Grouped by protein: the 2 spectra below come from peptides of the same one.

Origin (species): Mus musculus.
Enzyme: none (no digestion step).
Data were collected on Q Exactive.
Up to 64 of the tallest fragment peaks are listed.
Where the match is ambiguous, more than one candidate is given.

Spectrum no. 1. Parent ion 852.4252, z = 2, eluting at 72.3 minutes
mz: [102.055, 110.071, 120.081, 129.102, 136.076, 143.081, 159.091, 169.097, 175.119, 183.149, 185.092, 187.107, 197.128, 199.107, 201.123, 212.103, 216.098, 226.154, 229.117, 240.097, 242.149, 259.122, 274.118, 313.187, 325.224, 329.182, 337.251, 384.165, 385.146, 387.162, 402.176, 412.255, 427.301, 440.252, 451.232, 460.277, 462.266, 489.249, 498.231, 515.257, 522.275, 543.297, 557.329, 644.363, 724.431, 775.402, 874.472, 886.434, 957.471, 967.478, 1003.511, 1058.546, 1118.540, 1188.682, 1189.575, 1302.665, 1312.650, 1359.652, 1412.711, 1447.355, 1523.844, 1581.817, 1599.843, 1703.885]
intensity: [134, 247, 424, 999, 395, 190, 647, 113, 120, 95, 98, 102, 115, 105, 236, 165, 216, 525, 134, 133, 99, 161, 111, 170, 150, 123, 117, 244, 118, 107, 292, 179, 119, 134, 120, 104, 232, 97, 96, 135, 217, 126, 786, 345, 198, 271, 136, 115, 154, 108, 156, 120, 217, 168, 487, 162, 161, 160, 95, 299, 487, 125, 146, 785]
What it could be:
* WSQIADEVMSPKVDV, 0.90
Annotated peaks: 557.329 y5, 159.091 W immonium, 1189.575 y11, 644.363 y6, 402.176 b3, 775.402 y7, 384.165 b3-H2O, 1118.540 y10, 412.255 int SPKV, 313.187 int QIA, 1302.665 y12, 1003.511 y9, 325.224 int PKV, 874.472 y8, 515.257 b4, 102.055 E immonium, 440.252 int PKVD, 329.182 int SQI, 385.146 b3-NH3, 274.118 b2, 460.277 y4, 498.231 b4-NH3, 1412.711 y13-H2O

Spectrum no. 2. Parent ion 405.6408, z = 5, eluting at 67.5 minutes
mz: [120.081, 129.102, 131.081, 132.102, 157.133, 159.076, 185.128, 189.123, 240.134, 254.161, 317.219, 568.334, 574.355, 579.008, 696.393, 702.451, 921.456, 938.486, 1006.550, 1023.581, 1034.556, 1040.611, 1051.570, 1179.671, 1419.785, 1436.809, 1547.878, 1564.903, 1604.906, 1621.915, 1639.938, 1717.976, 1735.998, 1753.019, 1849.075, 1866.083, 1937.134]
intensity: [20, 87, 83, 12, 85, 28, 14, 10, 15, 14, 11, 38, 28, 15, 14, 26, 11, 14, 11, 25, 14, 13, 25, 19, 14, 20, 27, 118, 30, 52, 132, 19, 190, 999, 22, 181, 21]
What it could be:
* SALPRWKQQNIKKEKGL, 0.99
Annotated peaks: 1753.019 y14, 1735.998 y14-NH3, 1866.083 y15, 157.133 int AL-CO, 131.081 a2, 568.334 int PRWK, 159.076 b2, 574.355 y5, 702.451 y6, 1849.075 y15-NH3, 1937.134 y16, 185.128 int AL, 696.393 int PRWKQ, 254.161 int PR, 1040.611 y9-NH3, 132.102 y1, 317.219 y3, 189.123 y2

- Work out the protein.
  Villin-1 (Vil1, Q62468).

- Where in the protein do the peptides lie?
  WSQIADEVMSPKVDV (738-752), SALPRWKQQNIKKEKGL (810-826).

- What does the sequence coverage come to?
  4%, that is 32 of 827 residues.